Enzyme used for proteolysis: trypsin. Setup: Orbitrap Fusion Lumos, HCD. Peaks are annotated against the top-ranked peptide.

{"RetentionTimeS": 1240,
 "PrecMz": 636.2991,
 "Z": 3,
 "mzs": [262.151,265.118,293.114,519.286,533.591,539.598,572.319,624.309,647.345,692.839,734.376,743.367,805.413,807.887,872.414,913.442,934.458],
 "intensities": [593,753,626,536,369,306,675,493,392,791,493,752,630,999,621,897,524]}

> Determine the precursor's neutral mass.
(m/z − 1.00728) × 3 = 1905.875 Da.

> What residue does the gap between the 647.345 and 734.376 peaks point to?
Subtraction gives 87.031, which matches the residue mass of serine (S) (87.032).

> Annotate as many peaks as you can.
| m/z | ion |
|---|---|
| 262.15 | y(2) |
| 519.29 | y(4) |
| 647.35 | y(5) |
| 734.38 | y(6) |
| 805.41 | y(7) |
| 934.46 | y(8) |
| 624.31 | y(11)^2 |
| 692.84 | y(12)^2 |
| 743.37 | y(13)^2 |
| 807.89 | y(14)^2 |
| 872.41 | y(15)^2 |
| 293.11 | b(2) |
| 265.12 | a(2) |

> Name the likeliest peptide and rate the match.
YEETHAELEASQKESR
Conf.: very strong
Also possible: none

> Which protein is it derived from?
Myosin-1 (Myh1, Q5SX40), residues 1467 to 1482.

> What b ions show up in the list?
b2.

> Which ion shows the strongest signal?
The peak at m/z 807.887 is assigned to y(14)^2, which represents the last 14 residues (ETHAELEASQKESR), charge 2+.